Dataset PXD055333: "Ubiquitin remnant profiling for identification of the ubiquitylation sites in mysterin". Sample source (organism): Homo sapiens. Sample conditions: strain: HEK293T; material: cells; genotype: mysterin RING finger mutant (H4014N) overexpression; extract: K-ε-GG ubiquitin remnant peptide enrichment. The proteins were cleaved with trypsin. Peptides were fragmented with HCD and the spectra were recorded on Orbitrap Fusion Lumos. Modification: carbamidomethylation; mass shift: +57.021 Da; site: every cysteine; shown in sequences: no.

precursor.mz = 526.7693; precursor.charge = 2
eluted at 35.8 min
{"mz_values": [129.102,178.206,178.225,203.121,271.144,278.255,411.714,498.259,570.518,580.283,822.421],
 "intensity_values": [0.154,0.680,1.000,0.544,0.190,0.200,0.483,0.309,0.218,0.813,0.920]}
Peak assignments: 580.283 [y5], 822.421 [y6 +K[GG]], 411.714 [y6^2+], 203.121 [a2]
ID: MVK[GG]GFSNR, probability 90%
Modifications: a diglycine remnant of ubiquitin on K3
Molecular formula: C44H73N15O13S
Error: +0.7 ppm
Bond coverage: 2 of 7
From protein: DNA repair protein complementing XP-C cells (XPC, Q01831)
Residues: 706-713